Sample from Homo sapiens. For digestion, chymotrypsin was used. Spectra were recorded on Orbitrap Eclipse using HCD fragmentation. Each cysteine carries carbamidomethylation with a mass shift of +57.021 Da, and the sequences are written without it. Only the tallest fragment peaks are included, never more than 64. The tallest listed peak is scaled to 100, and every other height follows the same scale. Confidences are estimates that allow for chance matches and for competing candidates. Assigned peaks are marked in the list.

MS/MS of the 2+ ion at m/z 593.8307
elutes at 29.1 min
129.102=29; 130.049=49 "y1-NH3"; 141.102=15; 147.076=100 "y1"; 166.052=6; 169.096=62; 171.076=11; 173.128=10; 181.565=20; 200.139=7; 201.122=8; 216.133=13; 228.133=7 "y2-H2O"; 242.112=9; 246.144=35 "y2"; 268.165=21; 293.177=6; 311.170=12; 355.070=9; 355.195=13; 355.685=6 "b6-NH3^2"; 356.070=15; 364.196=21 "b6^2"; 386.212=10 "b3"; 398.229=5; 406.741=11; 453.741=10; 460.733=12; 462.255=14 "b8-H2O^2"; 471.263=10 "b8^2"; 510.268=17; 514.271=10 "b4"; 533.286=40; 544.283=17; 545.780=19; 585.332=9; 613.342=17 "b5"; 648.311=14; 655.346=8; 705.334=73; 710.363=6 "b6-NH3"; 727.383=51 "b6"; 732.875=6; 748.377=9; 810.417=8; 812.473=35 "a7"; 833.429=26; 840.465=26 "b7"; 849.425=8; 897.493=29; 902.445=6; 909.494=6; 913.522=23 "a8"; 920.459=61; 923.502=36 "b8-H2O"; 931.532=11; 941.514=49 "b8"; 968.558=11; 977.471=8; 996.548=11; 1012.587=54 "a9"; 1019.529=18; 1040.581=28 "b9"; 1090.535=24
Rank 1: TQRQVNITVQ - very high
Modifications: none | Theoretical neutral mass: 1185.6466 Da | Precursor mass error: +0.2 ppm | Share of listed intensity explained: 44% | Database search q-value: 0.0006 | Measured neutral mass: 1185.647 Da | Stretches of unproven order: T1-R3